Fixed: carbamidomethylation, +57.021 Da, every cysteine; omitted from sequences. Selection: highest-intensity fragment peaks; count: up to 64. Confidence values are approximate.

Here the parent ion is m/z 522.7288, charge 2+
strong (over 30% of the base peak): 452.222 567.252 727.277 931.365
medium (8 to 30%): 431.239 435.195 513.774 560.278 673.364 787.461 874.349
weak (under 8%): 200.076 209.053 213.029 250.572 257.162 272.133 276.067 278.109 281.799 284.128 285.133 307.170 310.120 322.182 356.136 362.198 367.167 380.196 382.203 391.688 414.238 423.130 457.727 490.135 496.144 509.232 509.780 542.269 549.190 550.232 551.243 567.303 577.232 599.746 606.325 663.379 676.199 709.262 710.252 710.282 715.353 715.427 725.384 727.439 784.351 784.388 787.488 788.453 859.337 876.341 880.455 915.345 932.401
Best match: LGFCDYNR (confident, 99%)
Mods: only the fixed ones | Molecular formula: C45H65N13O14S | Precursor error: -6.1 ppm | Intensity explained: 52% | Backbone bonds with an ion: 5 of 7 | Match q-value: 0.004
Assigned peaks: {"452.222": "y3+", "567.252": "y4+", "284.128": "y4++", "727.277": "y5+", "874.349": "y6+", "931.365": "y7+", "272.133": "y2-NH3+", "435.195": "y3-NH3+", "709.262": "y5-H2O+", "710.252": "y5-NH3+", "278.109": "internal YN", "423.130": "internal FCD"}

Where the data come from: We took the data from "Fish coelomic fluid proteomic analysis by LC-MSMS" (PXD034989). Protein digestion was performed with trypsin. Instrument of acquisition: timsTOF Pro.